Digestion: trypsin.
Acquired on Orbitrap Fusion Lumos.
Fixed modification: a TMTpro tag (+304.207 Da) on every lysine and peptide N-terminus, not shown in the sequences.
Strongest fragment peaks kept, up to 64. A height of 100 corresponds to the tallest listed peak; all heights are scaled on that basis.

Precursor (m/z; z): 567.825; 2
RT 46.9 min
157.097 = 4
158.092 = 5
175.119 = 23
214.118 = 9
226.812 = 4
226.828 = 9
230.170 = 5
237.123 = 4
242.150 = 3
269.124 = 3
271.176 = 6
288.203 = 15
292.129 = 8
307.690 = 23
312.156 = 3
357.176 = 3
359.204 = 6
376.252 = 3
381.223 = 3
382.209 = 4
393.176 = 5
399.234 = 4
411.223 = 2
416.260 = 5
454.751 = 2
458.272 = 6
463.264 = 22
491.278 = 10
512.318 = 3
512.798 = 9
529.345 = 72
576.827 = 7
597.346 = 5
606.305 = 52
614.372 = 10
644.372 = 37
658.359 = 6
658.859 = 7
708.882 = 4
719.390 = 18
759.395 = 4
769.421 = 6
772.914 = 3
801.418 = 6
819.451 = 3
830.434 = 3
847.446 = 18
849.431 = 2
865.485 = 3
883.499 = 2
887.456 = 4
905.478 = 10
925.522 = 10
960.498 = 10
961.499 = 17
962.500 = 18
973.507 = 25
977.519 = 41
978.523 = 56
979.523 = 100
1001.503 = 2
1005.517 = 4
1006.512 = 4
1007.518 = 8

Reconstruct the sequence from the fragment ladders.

Precursor record: m/z 567.825 | charge 2+ | neutral mass 1133.635 Da.

Beginning at water plus a proton (19.018), read the y ions from the C-terminus:
y1 175.119: +156.101 = R
y2 288.203: +113.084 = L/I
y3 416.260: +128.057 = Q
y4 529.345: +113.085 = L/I
y5 644.372: +115.027 = D
y6 759.395: +115.023 = D
Going from the last y ion to the whole peptide (MH+): 375.25 = A with the terminal +304.21

b series, read from the N-terminus, starting from a proton (1.007):
b1 376.252: +375.245 = A with the terminal +304.21
b2 491.278: +115.026 = D
b3 606.305: +115.027 = D
b4 719.390: +113.085 = L/I
b5 847.446: +128.056 = Q
The gap from the last b ion to the whole peptide (MH+, less water) is 269.19, which corresponds to maybe L/I + R; order not shown

ADDIQIR matches; calculated mass 1133.637 Da. The ladders do not distinguish L from I.

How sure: 99%
Assignments:
175.119: y1
288.203: y2
416.260: y3
529.345: y4
644.372: y5
759.395: y6
376.252: b1
491.278: b2
606.305: b3
719.390: b4
847.446: b5
158.092: y1-NH3
271.176: y2-NH3
399.234: y3-NH3
512.318: y4-NH3
819.451: a5
357.176: internal DIQ